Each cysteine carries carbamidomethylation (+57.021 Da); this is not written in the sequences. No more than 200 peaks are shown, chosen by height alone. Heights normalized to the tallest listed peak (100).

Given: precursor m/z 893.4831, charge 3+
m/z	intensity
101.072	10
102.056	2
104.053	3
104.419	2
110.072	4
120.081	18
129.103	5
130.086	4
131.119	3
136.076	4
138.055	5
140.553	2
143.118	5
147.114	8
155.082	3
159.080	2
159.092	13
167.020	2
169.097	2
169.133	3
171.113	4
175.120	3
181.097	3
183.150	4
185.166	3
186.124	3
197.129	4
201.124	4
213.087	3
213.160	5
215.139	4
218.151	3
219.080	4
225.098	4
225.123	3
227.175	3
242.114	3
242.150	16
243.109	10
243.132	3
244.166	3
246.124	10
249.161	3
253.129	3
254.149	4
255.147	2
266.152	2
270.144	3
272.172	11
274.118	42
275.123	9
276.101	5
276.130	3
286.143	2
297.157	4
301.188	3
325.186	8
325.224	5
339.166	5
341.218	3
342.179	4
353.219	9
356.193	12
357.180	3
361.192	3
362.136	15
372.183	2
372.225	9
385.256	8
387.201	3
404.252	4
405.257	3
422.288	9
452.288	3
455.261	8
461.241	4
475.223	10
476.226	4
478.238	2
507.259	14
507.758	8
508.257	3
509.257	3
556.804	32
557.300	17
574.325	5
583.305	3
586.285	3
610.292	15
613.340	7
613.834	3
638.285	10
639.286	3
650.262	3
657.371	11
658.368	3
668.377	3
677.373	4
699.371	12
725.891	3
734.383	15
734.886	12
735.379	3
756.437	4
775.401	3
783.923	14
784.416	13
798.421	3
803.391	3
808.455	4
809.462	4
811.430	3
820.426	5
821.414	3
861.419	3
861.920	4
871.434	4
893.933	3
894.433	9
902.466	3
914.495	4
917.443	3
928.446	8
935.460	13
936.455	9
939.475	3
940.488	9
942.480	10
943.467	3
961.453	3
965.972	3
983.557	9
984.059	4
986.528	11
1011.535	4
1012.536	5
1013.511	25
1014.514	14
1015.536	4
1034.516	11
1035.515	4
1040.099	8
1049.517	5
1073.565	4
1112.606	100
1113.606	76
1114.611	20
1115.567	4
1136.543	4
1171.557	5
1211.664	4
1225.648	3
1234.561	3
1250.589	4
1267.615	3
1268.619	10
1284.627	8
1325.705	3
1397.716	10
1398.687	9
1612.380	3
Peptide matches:
  VPGVVSGAMSGAVLQNVPTSAVWVAGPK [99%]
Modifications: none | Formula: C120H196N32O35S | Precursor error: +0.5 ppm | Matched intensity: 39% | Protein: Acrosomal protein KIAA1210 (KIAA1210, Q9ULL0) | Location: 274-301 | Observed mass: 2677.427 Da | Stretches of unproven order: V1-P2, S6-M9, S10-G11, S20-A21, W23-V24
Ions assigned: y1 = 147.114; y2 = 244.166; y3 = 301.188; y4 = 372.225; y6 = 657.371; y7 = 756.437; y9 = 914.495; y10 = 1015.536; y11 = 1112.606; y11²⁺ = 556.804; y12 = 1211.664; y13 = 1325.705; y15²⁺ = 783.923; b2 = 197.129; b3 = 254.149; b4 = 353.219; b5 = 452.288; b9 = 798.421; b11 = 942.480; b12 = 1013.511; b14 = 1225.648; y1-H2O = 129.103; y1-NH3 = 130.086; a2 = 169.133; a4 = 325.224; internal MSG = 276.101; internal VAGP = 325.186; internal VLQ = 341.218; internal QNV = 342.179; internal LQN = 356.193; internal VLQN = 455.261; immonium Q = 101.072; immonium M = 104.053; immonium W = 159.092; y6 iso1 = 658.368; b12 iso1 = 1014.514; y11 iso1 = 1113.606; y11 iso2 = 1114.611

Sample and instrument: Sample origin: Homo sapiens. The sample: material: prostate tissue, FFPE radical prostatectomy; method: Super-SILAC spike-in standard, Q Exactive; extract: whole cell protein extract, FASP digest, SAX fractionation. Protease: trypsin. Precursors were fragmented using HCD.